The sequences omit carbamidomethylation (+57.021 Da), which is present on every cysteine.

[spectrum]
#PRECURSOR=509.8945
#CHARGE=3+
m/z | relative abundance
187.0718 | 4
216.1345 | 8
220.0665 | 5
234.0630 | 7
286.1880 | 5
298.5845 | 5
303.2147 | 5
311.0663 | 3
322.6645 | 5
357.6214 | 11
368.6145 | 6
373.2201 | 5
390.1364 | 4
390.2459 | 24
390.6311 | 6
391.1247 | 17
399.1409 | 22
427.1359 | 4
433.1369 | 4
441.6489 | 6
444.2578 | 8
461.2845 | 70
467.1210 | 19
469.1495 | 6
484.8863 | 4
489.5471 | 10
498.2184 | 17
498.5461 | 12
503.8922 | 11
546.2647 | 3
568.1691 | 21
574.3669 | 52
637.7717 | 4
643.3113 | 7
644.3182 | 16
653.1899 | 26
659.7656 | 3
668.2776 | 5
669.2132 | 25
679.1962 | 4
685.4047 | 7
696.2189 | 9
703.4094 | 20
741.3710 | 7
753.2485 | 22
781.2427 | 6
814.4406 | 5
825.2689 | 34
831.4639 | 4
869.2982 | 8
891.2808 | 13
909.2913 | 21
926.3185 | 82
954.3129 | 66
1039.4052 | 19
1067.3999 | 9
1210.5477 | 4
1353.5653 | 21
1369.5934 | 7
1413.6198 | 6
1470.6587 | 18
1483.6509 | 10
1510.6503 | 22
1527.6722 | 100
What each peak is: 303.2147 (y2 +KR), 390.2459 (y3 +S), 461.2845 (y4 +A), 574.3669 (y5 +L), 703.4094 (y6 +E), 831.4639 (y7 +Q), 1413.6198 (y12), 1470.6587 (y13 +G), 467.1210 (b5), 825.2689 (b8 +ETQ), 954.3129 (b9 +E), 1067.3999 (b10 +L), 1353.5653 (b13 +ASK), 286.1880 (y2-NH3), 373.2201 (y3-NH3), 444.2578 (y4-NH3), 685.4047 (y6-H2O), 814.4406 (y7-NH3), 679.1962 (b7-H2O), 668.2776 (b13-H2O++), 926.3185 (a9), 1039.4052 (a10), 503.8922 (prec-H2O+++), 1527.6722 (prec)
Proposed peptides:
1. GGGEQETQELASKR, carrying a calcium ion in place of two protons (+37.947 Da) at an undetermined site (90%)
Protein match: Transcriptional regulator protein Pur-beta (PURB, Q96QR8)

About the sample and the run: This sample is of Homo sapiens origin. Experimental condition: strain: Jurkat Flp-In T-REx; material: GFP-trap immunoprecipitate from cell lysate. Digestion was done with trypsin. The measurements were made on Q Exactive. Processing: isotope clusters collapsed and converted to charge 1; other peaks left as measured.